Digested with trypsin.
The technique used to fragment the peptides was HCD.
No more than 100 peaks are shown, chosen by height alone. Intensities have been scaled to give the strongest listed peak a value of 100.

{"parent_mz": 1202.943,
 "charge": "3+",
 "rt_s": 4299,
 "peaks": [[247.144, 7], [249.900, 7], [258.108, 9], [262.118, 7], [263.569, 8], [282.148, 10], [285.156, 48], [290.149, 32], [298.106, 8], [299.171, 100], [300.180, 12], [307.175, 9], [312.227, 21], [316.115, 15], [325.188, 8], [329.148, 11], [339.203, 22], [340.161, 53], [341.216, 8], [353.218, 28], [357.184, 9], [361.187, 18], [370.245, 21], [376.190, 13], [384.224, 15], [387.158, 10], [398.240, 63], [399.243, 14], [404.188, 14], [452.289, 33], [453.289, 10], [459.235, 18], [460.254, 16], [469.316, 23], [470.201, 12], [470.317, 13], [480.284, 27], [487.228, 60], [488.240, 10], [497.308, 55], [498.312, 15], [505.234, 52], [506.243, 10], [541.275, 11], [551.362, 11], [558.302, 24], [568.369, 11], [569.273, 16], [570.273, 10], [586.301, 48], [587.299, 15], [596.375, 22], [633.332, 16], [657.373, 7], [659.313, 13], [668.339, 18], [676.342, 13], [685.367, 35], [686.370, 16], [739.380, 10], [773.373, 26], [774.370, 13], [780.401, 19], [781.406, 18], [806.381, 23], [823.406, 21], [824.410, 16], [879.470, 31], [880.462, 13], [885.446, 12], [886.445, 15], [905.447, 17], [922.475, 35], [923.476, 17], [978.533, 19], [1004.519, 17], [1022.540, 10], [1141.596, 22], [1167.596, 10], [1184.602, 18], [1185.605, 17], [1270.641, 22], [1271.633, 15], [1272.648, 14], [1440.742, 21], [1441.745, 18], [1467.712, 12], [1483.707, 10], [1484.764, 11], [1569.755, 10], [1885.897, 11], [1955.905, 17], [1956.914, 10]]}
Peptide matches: unidentified